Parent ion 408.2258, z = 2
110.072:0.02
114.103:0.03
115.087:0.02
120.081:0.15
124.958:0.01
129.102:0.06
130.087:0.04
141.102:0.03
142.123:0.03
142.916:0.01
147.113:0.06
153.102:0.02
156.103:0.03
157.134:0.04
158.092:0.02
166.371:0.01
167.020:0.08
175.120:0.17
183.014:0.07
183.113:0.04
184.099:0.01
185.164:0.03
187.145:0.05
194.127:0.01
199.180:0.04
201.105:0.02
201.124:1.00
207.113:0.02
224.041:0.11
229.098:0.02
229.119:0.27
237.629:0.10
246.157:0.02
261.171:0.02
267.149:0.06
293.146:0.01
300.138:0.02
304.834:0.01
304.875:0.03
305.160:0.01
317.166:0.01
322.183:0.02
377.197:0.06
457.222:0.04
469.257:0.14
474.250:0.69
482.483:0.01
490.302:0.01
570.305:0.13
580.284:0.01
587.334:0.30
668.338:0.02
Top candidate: DILPMAR
Probability: 99%
Calculated monoisotopic mass: 814.4371 Da
Precursor error: -0.1 ppm
Matched intensity: 63%
Bonds covered: 5 of 6
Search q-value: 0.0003
Protein's organism: Bacillus subtilis
What each peak is: y1 +R at 175.120, y2 +A at 246.157, y3 +M at 377.197, y4 +P at 474.250, y4^2 at 237.629, y5 +L at 587.334, b2 +DI at 229.119, y1-NH3 at 158.092, y4-NH3 at 457.222, a2 at 201.124, int(PMA) at 300.138

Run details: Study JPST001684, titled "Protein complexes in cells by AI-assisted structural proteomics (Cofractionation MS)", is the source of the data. Source organism: Bacillus subtilis subsp. subtilis str. 168. The sample: strain: 168. Protease: trypsin. Instrument used: Q Exactive.